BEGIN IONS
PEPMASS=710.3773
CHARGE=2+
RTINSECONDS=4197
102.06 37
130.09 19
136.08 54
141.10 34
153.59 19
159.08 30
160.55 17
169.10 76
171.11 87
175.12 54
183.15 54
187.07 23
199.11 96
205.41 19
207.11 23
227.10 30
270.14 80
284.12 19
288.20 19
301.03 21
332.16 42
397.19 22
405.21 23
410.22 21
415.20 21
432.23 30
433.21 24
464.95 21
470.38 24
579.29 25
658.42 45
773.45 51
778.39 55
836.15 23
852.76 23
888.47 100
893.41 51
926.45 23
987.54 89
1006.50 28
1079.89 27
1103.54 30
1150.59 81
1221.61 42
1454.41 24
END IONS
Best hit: TPAYVDDSLAVLR - 0.99
PTMs: none
Chemical formula: C63H102N16O21
Calculated mass: 1418.7405 Da
Matched intensity: 56%
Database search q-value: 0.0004
Source protein: DUF255 domain-containing protein (NITMOv2_2100, A0A0K2GD45)
Protein positions: 1192-1204
Order not fixed by the main ion series: T1-P2, S8-V11
Assignments: y8+ (888.47), b2+ (199.11), y9+ (987.54), a2+ (171.11), y10+ (1150.59), b3+ (270.14), internal PA (169.10), imm Y (136.08), y1+ (175.12), y7+ (773.45), y6+ (658.42), internal PAY (332.16), internal PA-CO (141.10), b4+ (433.21), a4+ (405.21), b4-H2O+ (415.20), y2+ (288.20)

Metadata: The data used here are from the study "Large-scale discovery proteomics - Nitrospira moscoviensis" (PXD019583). Sample from Nitrospira moscoviensis. Sample conditions: run type: fraction series; strain: M-1; genome: NZ_CP011801.1; material: cells; medium: NOB mineral salts medium with nitrite; setting: membrane bioreactor, steady state; extract: soluble protein fraction, high pH reversed-phase fractionated; fraction: high pH fraction 3. Proteolytic enzyme: trypsin. MS instrument: Q Exactive.